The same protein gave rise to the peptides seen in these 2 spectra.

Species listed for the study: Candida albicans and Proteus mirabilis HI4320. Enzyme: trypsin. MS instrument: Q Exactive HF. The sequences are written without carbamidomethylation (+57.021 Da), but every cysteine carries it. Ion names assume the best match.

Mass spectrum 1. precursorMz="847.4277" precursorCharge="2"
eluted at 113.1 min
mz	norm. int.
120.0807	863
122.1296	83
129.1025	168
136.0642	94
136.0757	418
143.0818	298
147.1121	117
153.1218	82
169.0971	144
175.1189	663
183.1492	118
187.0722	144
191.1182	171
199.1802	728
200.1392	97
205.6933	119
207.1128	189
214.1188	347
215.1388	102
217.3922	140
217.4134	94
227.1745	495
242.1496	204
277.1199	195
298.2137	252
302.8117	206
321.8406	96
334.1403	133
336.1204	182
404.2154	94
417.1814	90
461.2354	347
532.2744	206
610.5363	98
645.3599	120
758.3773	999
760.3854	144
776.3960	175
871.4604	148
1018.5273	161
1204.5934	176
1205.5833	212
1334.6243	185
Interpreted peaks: y1 +K 147.1121 | y4 +GAE 404.2154 | y5 +G 461.2354 | y6 +A 532.2744 | y7 +L 645.3599 | y8 +M 776.3960 | b2 +II 227.1745 | b3 +A 298.2137 | y1-H2O 129.1025 | y8-H2O 758.3773 | a2 199.1802 | internal-LAG 242.1496 | internal-YGD 336.1204 | internal-ADVM 417.1814 | imm Y 136.0757
Possible sequences: {"IIAYGDADVMLAGGAEK": "firm, 99%"}
Further peaks fit a co-eluting peptide: AAAFEGEFIPGSNIDR (2+), giving b2 143.0818 | y1 175.1189 | b3 214.1188 | y8 871.4604 | y9 1018.5273 | y11 1204.5934

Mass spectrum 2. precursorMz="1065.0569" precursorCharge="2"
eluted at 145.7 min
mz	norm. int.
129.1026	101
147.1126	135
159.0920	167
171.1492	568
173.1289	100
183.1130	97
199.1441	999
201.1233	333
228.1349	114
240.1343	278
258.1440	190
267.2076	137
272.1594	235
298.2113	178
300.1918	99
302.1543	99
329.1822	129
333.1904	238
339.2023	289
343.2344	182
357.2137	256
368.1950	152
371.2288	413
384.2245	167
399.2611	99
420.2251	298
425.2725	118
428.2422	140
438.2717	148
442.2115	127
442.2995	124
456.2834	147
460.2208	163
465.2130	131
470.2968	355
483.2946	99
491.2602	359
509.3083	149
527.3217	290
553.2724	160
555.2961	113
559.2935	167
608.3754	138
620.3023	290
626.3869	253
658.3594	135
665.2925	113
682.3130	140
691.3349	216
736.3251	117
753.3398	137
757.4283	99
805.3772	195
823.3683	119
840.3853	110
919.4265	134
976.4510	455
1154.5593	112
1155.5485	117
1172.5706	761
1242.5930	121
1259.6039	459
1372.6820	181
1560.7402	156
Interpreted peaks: y1 +K 147.1126 | y2 +W 333.1904 | y3 +S 420.2251 | y4 +A 491.2602 | y5 +E 620.3023 | y6 +A 691.3349 | y7 +N 805.3772 | y8 +N 919.4265 | y9 +G 976.4510 | y11 +PV 1172.5706 | y12 +S 1259.6039 | y13 +L 1372.6820 | y15 +GM 1560.7402 | b2 +VV 199.1441 | b3 +V 298.2113 | b4 +T 399.2611 | b5 +G 456.2834 | b7 +LG 626.3869 | b8 +M 757.4283 | y1-H2O 129.1026 | y11-H2O 1154.5593 | y11-NH3 1155.5485 | y12-NH3 1242.5930 | b5-H2O 438.2717 | b7-H2O 608.3754 | a2 171.1492 | internal-VT-CO 173.1289 | internal-VT-H2O 183.1130 | internal-VT 201.1233 | internal-GLG 228.1349 | internal-VTG-H2O 240.1343 | internal-VTG 258.1440 | internal-TGL 272.1594 | internal-VVT 300.1918 | internal-LGM 302.1543 | internal-TGLG 329.1822 | internal-VVTG 357.2137 | internal-PVGN 368.1950 | internal-VTGL 371.2288 | internal-PVGNNA 553.2724 | imm W 159.0920
Possible sequences: {"VVVTGLGMLSPVGNNAEASWK": "firm, 99%"}

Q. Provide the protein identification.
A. 3-oxoacyl-[acyl-carrier-protein] synthase 2 (fabF, B4ETD1, Proteus mirabilis).

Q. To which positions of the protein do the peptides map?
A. VVVTGLGMLSPVGNNAEASWK (6-26), IIAYGDADVMLAGGAEK (178-194).

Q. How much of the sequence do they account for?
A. 9% coverage, from 38 of 413 residues.